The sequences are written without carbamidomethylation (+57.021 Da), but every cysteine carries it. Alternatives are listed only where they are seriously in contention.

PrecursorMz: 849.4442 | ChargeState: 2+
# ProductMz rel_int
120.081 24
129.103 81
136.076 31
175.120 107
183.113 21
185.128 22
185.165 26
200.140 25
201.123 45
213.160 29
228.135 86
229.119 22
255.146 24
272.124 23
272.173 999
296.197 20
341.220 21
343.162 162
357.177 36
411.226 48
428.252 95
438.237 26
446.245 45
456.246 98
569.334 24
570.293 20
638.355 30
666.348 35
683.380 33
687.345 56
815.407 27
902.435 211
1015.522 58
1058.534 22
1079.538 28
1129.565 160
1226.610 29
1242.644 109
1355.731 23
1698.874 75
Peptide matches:
1. AGVDIINISQGTAADPR, probability 0.99
Bonds covered: 10 of 16 | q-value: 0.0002 | Protein match: Subtilisin BL (SRIMR7_10660, A0ABY3YZ70) | Location: 157-173 | Taxon: Streptomyces rimosus | Precursor neutral mass: 1696.874 Da | Residues the ladder does not order: A1-V3, G11-D15
Fragment ions:
175.120: y1
183.113: internal IS-H2O
200.140: a3
201.123: internal IS
228.135: b3
229.119: internal DI
255.146: y2-NH3
272.124: internal GVD
272.173: y2
341.220: internal IIN
343.162: b4
428.252: a5
438.237: b5-H2O
456.246: b5
569.334: b6
666.348: b7-NH3
683.380: b7
687.345: y7
815.407: y8
902.435: y9
1015.522: y10
1129.565: y11
1242.644: y12
1355.731: y13

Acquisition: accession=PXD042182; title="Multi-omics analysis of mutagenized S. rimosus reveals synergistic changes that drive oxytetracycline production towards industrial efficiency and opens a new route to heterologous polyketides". Source organism: Streptomyces rimosus subsp. rimosus. Sample conditions: material: cells. For digestion, trypsin was used. The experiment used Q Exactive HF as its mass spectrometer. Peaks come from MaxQuant's processed lists, in which most multiply charged fragments are given as 1+.